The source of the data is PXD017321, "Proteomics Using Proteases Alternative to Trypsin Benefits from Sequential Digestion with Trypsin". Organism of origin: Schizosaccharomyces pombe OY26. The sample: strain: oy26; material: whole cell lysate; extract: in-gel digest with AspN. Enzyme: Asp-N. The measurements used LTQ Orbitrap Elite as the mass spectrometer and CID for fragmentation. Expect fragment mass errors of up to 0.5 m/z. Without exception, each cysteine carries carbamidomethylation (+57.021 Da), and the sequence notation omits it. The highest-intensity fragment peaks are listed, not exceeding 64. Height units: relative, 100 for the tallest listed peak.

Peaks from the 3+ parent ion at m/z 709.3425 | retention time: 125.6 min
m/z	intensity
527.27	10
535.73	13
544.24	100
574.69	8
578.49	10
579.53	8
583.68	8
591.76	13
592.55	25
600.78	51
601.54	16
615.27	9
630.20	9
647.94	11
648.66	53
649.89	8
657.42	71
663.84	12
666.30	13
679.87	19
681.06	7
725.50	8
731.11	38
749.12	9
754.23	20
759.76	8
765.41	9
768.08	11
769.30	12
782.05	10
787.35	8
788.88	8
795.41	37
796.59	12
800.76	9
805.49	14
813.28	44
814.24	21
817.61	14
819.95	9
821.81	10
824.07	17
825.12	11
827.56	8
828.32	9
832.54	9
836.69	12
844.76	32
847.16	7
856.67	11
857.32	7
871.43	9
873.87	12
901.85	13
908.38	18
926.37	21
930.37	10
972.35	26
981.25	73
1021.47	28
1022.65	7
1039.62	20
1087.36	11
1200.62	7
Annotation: b(10)++ (544.24), b(11)++ (600.78), b(12)++ (657.42), y(7) (666.30), b(13)++ (731.11), b(7)-H2O (769.30), b(7) (787.35), y(8) (813.28), y(8) M+1 (814.24), b(15)++ (844.76), b(8)-NH3 (857.32), b(17)++ (901.85), y(9)-H2O (908.38), y(9) (926.37), b(18)++ (930.37), b(19)++ (981.25), y(10) (1039.62), b(10) (1087.36), b(11) (1200.62)
Proposed peptide: DRSNQGESNVLIFDLGGGTF [99%]
Molecular formula: C91H140N26O33
Calculated mass: 2125.0076 Da
Bonds covered: 9 of 19
Taxon: Schizosaccharomyces pombe
Precursor neutral mass: 2125.006 Da
Order not fixed by the main ion series: D1-E7, S8-V10, D14-L15